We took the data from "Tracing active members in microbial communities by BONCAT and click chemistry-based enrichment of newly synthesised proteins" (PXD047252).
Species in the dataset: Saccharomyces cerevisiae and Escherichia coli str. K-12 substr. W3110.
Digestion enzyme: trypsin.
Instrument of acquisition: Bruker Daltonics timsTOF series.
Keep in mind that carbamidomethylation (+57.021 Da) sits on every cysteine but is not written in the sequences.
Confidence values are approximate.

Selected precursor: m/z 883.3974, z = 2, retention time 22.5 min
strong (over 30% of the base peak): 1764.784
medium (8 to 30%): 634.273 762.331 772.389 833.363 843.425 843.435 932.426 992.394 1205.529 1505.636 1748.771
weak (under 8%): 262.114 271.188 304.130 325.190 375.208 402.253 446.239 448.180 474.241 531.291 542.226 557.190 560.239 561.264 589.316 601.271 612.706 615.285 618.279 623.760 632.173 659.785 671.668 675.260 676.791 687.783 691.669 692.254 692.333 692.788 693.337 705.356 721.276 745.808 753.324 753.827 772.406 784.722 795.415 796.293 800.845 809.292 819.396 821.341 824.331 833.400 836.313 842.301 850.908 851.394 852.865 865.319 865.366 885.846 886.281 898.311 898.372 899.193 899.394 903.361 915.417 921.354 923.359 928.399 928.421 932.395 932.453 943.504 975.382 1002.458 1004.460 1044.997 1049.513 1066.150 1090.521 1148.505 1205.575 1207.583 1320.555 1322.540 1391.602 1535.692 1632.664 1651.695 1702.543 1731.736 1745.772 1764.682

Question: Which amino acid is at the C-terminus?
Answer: R, that is, arginine.

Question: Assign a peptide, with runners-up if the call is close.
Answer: IFNADGSEVAQCGNGAR
Probability: 99%
Other possibilities: none found

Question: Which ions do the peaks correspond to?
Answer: 375.208 -> b_3, 446.239 -> b_4, 448.180 -> int(FNAD), 474.241 -> y_5, 561.264 -> b_5, 601.271 -> b_6-NH3, 618.279 -> b_6, 634.273 -> y_6, 687.783 -> y_14-NH3^2, 753.324 -> y_15^2, 753.827 -> y_15^2 M+1, 762.331 -> y_7, 833.363 -> y_8, 915.417 -> b_9-H2O, 932.426 -> y_9, 1004.460 -> b_10, 1148.505 -> y_11, 1205.529 -> y_12, 1320.555 -> y_13, 1391.602 -> y_14, 1505.636 -> y_15

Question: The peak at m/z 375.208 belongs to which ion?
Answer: m/z: 375.208 | Ion: b_3 | Description: the first 3 residues (IFN), charge 1+

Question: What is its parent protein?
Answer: Diaminopimelate epimerase (dapF, P0A6K2, Escherichia coli), residues 62 to 78.